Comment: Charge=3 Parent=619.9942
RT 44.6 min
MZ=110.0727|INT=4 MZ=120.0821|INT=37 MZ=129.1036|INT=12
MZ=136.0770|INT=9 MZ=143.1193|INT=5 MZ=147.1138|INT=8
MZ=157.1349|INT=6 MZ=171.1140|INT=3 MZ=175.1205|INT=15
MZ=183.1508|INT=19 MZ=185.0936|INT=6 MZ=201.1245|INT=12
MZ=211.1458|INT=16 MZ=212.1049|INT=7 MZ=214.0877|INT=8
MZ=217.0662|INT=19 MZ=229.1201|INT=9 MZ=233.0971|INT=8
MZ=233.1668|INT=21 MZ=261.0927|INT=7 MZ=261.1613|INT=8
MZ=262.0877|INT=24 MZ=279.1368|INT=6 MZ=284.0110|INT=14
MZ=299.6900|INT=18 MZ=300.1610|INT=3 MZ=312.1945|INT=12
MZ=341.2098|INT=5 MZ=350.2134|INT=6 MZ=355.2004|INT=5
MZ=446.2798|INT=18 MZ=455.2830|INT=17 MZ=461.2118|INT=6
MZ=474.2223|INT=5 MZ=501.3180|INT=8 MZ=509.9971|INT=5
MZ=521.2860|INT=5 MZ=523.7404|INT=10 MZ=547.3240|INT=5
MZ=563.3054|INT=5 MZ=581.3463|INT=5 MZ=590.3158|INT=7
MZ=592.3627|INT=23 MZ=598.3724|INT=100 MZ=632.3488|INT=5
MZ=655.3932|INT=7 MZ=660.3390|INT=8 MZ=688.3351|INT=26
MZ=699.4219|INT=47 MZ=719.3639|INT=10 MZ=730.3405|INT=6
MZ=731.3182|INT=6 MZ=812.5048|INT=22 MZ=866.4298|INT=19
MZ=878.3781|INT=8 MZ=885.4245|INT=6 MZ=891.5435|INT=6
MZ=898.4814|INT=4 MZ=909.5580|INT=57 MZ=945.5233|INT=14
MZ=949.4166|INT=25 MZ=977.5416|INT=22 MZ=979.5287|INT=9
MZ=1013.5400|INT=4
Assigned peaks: 175.1205 y1 | 501.3180 y4 | 598.3724 y5 | 299.6900 y5++ | 699.4219 y6 | 350.2134 y6++ | 812.5048 y7 | 909.5580 y8 | 455.2830 y8++ | 262.0877 b2 | 878.3781 b7 | 949.4166 b8 | 523.7404 b9++ | 581.3463 y5-NH3 | 341.2098 y6-H2O++ | 891.5435 y8-H2O | 446.2798 y8-H2O++ | 183.1508 internal-PL-CO | 211.1458 internal-PL | 212.1049 internal-NP | 312.1945 internal-PLT | 355.2004 internal-PEK | 688.3351 internal-PEKDFA | 120.0821 immonium F
Best match: M(ox)NPEKDFAPLTPNIVR (99%)
Mass error: +8.2 ppm
Share of listed intensity explained: 59%
Cleavages seen: 8 of 15
Protein: Protein VAC14 homolog (VAC14, Q08AM6)
Protein's organism: Homo sapiens
Stretches of unproven order: M1-N2, P3-F7, N13-V15

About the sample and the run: Sampled organism(s): Homo sapiens. The sample was digested using trypsin. Fragment ions were generated by HCD.